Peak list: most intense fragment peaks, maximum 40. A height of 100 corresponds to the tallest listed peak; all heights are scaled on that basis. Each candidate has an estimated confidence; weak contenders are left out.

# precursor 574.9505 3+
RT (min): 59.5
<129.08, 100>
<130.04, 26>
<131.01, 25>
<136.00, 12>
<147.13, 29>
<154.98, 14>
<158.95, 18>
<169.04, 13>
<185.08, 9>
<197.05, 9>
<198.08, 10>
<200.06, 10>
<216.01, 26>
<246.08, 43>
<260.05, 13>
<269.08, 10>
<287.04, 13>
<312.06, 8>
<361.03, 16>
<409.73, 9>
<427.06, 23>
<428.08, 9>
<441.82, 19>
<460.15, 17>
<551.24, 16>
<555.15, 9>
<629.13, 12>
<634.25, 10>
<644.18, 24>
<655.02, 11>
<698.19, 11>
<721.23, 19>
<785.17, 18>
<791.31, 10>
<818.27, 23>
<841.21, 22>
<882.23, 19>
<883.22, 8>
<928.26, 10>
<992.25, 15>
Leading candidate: GAASKPVDDPSM(+15.99)YQLK
How sure: 99%
Alternative assignments: none found
Chemical formula: C74H119N19O26S
Error: +0.1 ppm
Bond coverage: 9 of 15
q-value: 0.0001
Source protein: Talin-2 (TLN2, Q9Y4G6)
Taxon: Homo sapiens
Residues whose order the peaks leave open: G1-A3, P6-D9, Y13-Q14
Assignments: 129.08: b2 or y1-H2O, 136.00: imm Y, 147.13: y1, 200.06: b3, 260.05: y2, 269.08: b4-H2O, 287.04: b4, 441.82: y7²⁺, 551.24: y4, 655.02: y11²⁺, 698.19: y5, 785.17: y6, 841.21: b9, 882.23: y7, 883.22: y7 13C

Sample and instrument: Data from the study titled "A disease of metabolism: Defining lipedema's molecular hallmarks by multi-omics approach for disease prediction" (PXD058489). Sample source (organism): Homo sapiens. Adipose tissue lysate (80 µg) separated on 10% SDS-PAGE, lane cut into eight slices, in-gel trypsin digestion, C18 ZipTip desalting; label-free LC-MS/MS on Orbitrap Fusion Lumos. The sample: run type: fraction series; material: subcutaneous adipose tissue; fraction: gel slice 1. Digested with trypsin. Run on Orbitrap Fusion Lumos. Expect fragment mass errors of up to 0.5 m/z.